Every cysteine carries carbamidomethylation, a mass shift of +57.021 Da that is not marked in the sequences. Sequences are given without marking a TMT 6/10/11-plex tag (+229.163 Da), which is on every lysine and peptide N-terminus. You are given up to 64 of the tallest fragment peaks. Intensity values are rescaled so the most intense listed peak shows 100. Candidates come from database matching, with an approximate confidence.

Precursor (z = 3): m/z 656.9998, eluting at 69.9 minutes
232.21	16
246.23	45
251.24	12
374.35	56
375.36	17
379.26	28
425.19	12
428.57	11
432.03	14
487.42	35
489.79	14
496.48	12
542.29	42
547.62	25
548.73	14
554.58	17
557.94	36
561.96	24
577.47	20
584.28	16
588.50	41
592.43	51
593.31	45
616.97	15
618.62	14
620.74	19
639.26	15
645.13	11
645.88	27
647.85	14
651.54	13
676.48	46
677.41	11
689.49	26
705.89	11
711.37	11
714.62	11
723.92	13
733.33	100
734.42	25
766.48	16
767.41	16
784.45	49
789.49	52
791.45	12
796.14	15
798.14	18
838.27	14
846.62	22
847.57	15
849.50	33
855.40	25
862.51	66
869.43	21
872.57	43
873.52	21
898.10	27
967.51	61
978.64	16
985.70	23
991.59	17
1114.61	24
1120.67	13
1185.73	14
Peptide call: LYAVN[+0.9840]AEECTTLQAR (95%)
Monoisotopic mass: 1967.9825 Da; Share of listed intensity explained: 36%; Bonds covered: 12 of 14; Neutral mass: 1967.978 Da; Stretches of unproven order: L1-A3
Ions assigned: 246.23 [y2]; 374.35 [y3]; 375.36 [y3 isotope]; 425.19 [y7²⁺]; 487.42 [y4]; 489.79 [y8²⁺]; 496.48 [b7²⁺]; 554.58 [y9²⁺]; 577.47 [b3]; 588.50 [y5]; 676.48 [b4]; 677.41 [b4 isotope]; 689.49 [y6]; 789.49 [b12-H2O²⁺]; 791.45 [b5]; 849.50 [y7]; 862.51 [b13²⁺ or b6]; 898.10 [b14²⁺]; 978.64 [y8]; 991.59 [b7]; 1120.67 [b8]

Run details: Species: Mus musculus. Whole hearts lysed in SDS buffer, reduced/alkylated, methanol/chloroform precipitated, Lys-C/trypsin digested, TMT 10-plex labelled, basic reversed-phase fractionated into 24 fractions, LC-MS/MS on Orbitrap Fusion. Recorded for this sample: strain: Diversity Outbred; material: heart; mixed in run: 10 mice of ages 6, 12 and 18 months, both sexes. Enzyme used for proteolysis: trypsin. The instrument was Orbitrap Fusion, and the fragmentation method was CID. Fragment masses are of low resolution, good to about 0.5 m/z.